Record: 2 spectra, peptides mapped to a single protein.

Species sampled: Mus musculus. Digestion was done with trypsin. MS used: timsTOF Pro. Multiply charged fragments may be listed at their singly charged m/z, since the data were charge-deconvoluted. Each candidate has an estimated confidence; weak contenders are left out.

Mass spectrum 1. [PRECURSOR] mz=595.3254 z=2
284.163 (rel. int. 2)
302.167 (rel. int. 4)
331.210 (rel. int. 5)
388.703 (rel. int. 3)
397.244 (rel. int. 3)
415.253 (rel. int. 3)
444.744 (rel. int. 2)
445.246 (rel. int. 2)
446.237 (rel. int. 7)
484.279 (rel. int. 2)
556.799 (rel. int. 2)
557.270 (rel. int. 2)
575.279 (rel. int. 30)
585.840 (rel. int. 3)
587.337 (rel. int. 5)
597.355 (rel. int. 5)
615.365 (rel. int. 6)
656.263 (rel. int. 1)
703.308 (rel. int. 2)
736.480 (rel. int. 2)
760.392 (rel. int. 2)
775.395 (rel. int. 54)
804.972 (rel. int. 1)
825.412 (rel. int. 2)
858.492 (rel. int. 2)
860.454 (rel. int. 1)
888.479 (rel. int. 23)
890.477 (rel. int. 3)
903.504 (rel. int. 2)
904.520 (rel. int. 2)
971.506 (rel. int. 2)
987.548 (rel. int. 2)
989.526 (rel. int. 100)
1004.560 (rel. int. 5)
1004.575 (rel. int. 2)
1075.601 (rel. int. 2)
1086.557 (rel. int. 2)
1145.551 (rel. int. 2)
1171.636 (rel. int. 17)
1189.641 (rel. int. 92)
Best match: SITLK[Lactyl]EDGVR
ID confidence: 90%
Fragment matches: 331.21 y3 +GVR; 446.24 y4 +D; 575.28 y5 +E; 775.40 y6 +K[Lactyl]; 888.48 y7 +L; 444.74 y7²⁺; 989.53 y8 +T; 302.17 b3 +SIT; 415.25 b4 +L; 615.37 b5 +K[Lactyl]; 557.27 y5-H2O; 971.51 y8-H2O; 284.16 b3-H2O; 397.24 b4-H2O; 597.36 b5-H2O; 1189.64 p; 445.25 y7²⁺ isotope

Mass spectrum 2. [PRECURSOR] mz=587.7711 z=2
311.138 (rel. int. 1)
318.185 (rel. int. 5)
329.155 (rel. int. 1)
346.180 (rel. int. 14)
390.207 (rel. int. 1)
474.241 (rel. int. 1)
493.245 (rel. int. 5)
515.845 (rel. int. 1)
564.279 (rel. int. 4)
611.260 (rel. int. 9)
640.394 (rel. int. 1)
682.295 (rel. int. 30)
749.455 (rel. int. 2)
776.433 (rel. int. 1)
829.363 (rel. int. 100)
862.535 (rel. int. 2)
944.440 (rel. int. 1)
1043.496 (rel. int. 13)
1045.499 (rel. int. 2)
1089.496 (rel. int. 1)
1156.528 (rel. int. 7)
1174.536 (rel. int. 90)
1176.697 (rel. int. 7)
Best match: MK[hydroxyisobutyryl]FAC[Carbamidomethyl]FER
ID confidence: 90%
Fragment matches: 611.26 y4; 682.30 y5 +A; 829.36 y6 +F; 1043.50 y7 +K[hydroxyisobutyryl]; 346.18 b2 +MK[hydroxyisobutyryl]; 493.25 b3 +F; 564.28 b4 +A; 329.16 b2-NH3; 318.19 a2; 1174.54 p

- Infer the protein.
  Solute carrier family 25 member 3 (Slc25a3, Q8VEM8).

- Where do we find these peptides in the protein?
  SITLKEDGVR (103-112), MKFACFER (228-235).

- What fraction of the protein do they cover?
  They cover 5% of the protein, 18 of its 357 residues.